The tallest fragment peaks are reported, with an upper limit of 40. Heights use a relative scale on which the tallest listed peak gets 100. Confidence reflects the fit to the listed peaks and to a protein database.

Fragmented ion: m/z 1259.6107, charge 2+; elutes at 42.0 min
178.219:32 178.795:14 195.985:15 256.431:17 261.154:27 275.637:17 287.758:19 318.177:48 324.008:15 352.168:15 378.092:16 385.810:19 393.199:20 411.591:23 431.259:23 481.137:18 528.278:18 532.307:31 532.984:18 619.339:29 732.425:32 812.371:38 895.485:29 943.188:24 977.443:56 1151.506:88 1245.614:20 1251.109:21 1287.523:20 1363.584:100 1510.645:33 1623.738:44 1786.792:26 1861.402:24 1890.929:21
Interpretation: RGGYGVTGNDSSPDFLYLSTIGNK
Estimated probability: 90%
Calculated mass: 2517.2136 Da
Mass error: -2.7 ppm
Explained intensity: 62%
Bonds covered: 11 of 23
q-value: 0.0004
Protein match: SusC-like TonB-dependent receptor (Fjoh_1560, A5FJN2)
Position in protein: 654-677
Protein's organism: Flavobacterium johnsoniae
Precursor neutral mass: 2517.207 Da
Peak identities:
m/z 261.154: y2+
m/z 318.177: y3+
m/z 431.259: y4+
m/z 532.307: y5+
m/z 619.339: y6+
m/z 732.425: y7+
m/z 812.371: b16++
m/z 895.485: y8+
m/z 977.443: b10+
m/z 1151.506: b12+
m/z 1251.109: p-NH3++
m/z 1363.584: b14+
m/z 1510.645: b15+
m/z 1623.738: b16+
m/z 1786.792: b17+

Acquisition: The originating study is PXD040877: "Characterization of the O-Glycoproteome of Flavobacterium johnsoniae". The analysed material came from Flavobacterium johnsoniae UW101. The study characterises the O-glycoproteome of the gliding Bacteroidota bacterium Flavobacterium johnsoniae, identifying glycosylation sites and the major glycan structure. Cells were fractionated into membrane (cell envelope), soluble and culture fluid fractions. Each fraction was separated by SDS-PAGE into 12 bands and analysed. Proteins were digested with trypsin. Note that the instrument was Orbitrap Fusion Lumos.